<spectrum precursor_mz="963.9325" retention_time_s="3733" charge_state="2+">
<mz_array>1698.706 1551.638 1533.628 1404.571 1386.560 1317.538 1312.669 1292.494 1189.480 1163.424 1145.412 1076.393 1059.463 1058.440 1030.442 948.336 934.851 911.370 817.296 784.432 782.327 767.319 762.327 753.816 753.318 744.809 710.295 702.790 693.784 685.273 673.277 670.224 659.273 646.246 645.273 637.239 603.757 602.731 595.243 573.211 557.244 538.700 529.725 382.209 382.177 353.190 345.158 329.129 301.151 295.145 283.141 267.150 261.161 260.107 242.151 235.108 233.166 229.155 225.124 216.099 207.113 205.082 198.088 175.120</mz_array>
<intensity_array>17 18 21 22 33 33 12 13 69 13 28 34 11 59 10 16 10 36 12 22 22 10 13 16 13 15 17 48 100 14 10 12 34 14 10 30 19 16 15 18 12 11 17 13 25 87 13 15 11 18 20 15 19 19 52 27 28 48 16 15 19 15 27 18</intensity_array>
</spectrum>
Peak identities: 229.16 -> y2, 242.15 -> b2, 645.27 -> b5, 782.33 -> b6, 911.37 -> b7, 1058.44 -> b8, 529.73 -> b8++, 1189.48 -> b9, 595.24 -> b9++, 1317.54 -> b10, 659.27 -> b10++, 1404.57 -> b11, 702.79 -> b11++, 1551.64 -> b12, 1698.71 -> b13, 225.12 -> b2-NH3, 1386.56 -> b11-H2O, 693.78 -> b11-H2O++, 1533.63 -> b12-H2O, 767.32 -> b12-H2O++, 1030.44 -> a8, 198.09 -> internal-QS-H2O, 207.11 -> internal-SF-CO, 216.10 -> internal-QS, 233.17 -> internal-FL-CO, 235.11 -> internal-SF, 260.11 -> internal-MQ, 261.16 -> internal-FL, 267.15 -> internal-FF-CO, 295.15 -> internal-FF, 382.18 -> internal-SFF
Interpretation: LQC[+57.0215]DQHEFMQSFFLP (very high, 99%)
Modified residues: carbamidomethylation on C3; Chemical formula: C87H123N21O25S2; Calculated mass: 1925.8440 Da; Explained intensity: 60%; Cleavages seen: 10 of 14; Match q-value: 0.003; Protein match: Rhamnogalacturonan lyase domain-containing protein (NITINOP_3350, A0A0S4L2P1); Protein positions: 191-205; Taxon: Candidatus Nitrospira; Measured neutral mass: 1925.850 Da; Termini: one end was not made by the enzyme; Stretches of unproven order: L1-Q2, C3-Q5, L14-P15

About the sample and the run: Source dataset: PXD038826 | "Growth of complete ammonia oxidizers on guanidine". The sample was prepared from Candidatus Nitrospira inopinata. The proteins underwent trypsin digestion. Instrument and fragmentation method: Q Exactive HF, HCD.